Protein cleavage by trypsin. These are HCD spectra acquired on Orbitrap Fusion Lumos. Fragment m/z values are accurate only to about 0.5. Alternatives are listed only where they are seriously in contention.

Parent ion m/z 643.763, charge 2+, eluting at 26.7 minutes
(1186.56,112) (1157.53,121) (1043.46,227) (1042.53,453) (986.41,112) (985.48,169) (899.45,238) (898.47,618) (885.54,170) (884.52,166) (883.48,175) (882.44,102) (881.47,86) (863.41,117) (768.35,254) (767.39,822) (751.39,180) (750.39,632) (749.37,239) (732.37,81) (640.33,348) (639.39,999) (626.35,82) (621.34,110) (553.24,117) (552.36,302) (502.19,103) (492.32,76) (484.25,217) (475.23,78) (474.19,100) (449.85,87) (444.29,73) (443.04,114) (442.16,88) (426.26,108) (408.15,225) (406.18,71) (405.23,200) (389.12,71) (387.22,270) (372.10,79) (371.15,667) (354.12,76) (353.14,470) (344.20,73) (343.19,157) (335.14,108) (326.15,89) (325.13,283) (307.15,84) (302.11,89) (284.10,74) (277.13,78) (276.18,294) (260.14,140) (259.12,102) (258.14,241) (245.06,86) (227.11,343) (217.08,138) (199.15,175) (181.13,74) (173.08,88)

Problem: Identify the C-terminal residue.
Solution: Lysine, written K.

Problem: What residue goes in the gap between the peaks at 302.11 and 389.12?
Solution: For a gap of 87.01, the match is serine (S), with residue mass 87.03.

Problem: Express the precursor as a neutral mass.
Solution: Result 1285.511 Da; calc: (m/z − 1.00728) × 2.

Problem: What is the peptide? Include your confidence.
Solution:
1. EDGSMQSFEEK (confidence 99%)

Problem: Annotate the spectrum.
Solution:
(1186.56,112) [unknown] (1157.53,121) [y10] (1043.46,227) [y9 13C] (1042.53,453) [y9] (986.41,112) [y8 13C] (985.48,169) [y8] (899.45,238) [y7 13C] (898.47,618) [y7] (885.54,170) [unknown] (884.52,166) [unknown] (883.48,175) [unknown] (882.44,102) [b8] (881.47,86) [y7-NH3] (863.41,117) [unknown] (768.35,254) [y6 13C] (767.39,822) [y6] (751.39,180) [y6-NH3 13C] (750.39,632) [y6-NH3] (749.37,239) [y6-H2O] (732.37,81) [unknown] (640.33,348) [y5 13C] (639.39,999) [y5] (626.35,82) [unknown] (621.34,110) [y5-H2O] (553.24,117) [y4 13C] (552.36,302) [y4] (502.19,103) [b5-H2O] (492.32,76) [a5] (484.25,217) [unknown] (475.23,78) [unknown] (474.19,100) [unknown] (449.85,87) [y7(2+)] (444.29,73) [unknown] (443.04,114) [unknown] (442.16,88) [unknown] (426.26,108) [unknown] (408.15,225) [unknown] (406.18,71) [y3 13C] (405.23,200) [y3] (389.12,71) [b4] (387.22,270) [y3-H2O] (372.10,79) [b4-H2O 13C] (371.15,667) [b4-H2O] (354.12,76) [unknown] (353.14,470) [unknown] (344.20,73) [unknown] (343.19,157) [unknown] (335.14,108) [unknown] (326.15,89) [unknown] (325.13,283) [unknown] (307.15,84) [unknown] (302.11,89) [b3] (284.10,74) [b3-H2O] (277.13,78) [unknown] (276.18,294) [y2] (260.14,140) [unknown] (259.12,102) [unknown] (258.14,241) [unknown] (245.06,86) [b2] (227.11,343) [b2-H2O] (217.08,138) [a2] (199.15,175) [unknown] (181.13,74) [unknown] (173.08,88) [unknown]

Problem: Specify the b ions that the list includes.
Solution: b2, b3, b4 and b8.

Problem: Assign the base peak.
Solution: m/z 639.39 = y5; the last 5 residues (SFEEK), charge 1+.

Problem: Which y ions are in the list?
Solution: y2, y3, y4, y5, y6, y7, y8, y9 and y10.

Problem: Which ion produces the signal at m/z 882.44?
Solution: The signal at m/z 882.44 corresponds to b8, namely the first 8 residues (EDGSMQSF), charge 1+.